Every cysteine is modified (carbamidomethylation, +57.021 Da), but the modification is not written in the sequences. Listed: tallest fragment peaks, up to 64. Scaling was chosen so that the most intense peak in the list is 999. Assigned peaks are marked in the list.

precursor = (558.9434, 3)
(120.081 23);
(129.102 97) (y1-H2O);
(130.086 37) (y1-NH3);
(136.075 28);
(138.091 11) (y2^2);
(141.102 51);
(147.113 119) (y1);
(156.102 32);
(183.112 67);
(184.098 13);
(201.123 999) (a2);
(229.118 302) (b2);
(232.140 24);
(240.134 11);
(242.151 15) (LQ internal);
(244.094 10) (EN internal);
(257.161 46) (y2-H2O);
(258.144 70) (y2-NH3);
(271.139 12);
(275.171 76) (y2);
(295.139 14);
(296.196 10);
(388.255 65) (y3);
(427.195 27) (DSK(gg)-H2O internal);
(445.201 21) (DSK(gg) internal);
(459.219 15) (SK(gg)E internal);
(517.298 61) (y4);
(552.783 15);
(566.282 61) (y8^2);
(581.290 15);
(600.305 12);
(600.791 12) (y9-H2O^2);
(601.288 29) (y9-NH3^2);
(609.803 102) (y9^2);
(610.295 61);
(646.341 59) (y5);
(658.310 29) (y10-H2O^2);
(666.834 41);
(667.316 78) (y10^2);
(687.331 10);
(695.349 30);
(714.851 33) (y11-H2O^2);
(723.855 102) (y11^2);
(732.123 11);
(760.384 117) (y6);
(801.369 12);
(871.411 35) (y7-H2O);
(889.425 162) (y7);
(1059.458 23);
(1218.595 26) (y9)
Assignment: DLLDSK(gg)ENEELQK
Probability correct: 99%
Other possibilities: -
Mods: a diglycine remnant of ubiquitin on K6
Formula: C69H115N19O29
Theoretical neutral mass: 1673.8108 Da
Share of listed intensity explained: 85%
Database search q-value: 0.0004
Source protein: Tripartite motif-containing protein 30A (Trim30a, P15533)
Residues: 191-203
Order not shown by the fragments: D1-L2

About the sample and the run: The sample was taken from Mus musculus. Sample conditions: material: macrophages; treatment: vehicle (PBS); extract: K-ε-GG ubiquitin remnant peptide enrichment. The protease here was trypsin. How were the spectra acquired? On Q Exactive, using HCD.